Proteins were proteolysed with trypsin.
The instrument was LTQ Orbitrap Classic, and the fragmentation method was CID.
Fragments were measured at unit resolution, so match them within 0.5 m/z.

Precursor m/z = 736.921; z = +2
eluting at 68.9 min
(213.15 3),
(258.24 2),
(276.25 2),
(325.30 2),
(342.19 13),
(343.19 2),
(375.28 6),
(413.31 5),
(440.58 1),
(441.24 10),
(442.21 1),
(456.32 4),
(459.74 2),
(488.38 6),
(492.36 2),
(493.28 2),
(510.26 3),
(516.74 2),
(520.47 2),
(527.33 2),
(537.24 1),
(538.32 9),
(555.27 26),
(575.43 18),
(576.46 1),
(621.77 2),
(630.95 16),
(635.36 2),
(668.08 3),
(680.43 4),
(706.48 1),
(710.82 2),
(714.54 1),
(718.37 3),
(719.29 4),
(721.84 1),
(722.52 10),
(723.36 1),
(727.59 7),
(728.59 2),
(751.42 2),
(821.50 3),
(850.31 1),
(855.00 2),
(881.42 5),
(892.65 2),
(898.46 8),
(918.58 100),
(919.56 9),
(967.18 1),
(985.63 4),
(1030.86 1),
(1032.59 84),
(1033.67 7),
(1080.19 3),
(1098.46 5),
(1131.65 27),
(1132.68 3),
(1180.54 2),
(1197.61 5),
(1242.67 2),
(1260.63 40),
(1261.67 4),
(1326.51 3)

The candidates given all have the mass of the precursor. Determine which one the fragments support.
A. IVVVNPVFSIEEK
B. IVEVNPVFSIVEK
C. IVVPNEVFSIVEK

The answer is B.

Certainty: confident
Fragment annotation:
m/z 918.58: y8
m/z 1032.59: y9
m/z 1260.63: y11
m/z 1131.65: y10
m/z 555.27: b5
m/z 575.43: y5
m/z 630.95: y11++
m/z 342.19: b3
m/z 722.52: y6
m/z 441.24: b4
m/z 538.32: b5-NH3
m/z 919.56: y8 13C
m/z 898.46: b8
m/z 1033.67: y9 13C
m/z 375.28: y3
m/z 488.38: y4
m/z 881.42: b8-NH3
m/z 413.31: a4
m/z 1197.61: b11
m/z 680.43: y12++
m/z 1261.67: y11 13C
m/z 985.63: b9
m/z 1132.68: y10 13C
m/z 213.15: b2
m/z 821.50: y7
m/z 459.74: y8++
m/z 751.42: b7
m/z 258.24: y2-H2O
m/z 635.36: b6-NH3
m/z 723.36: y6 13C
m/z 576.46: y5 13C
m/z 442.21: b4 13C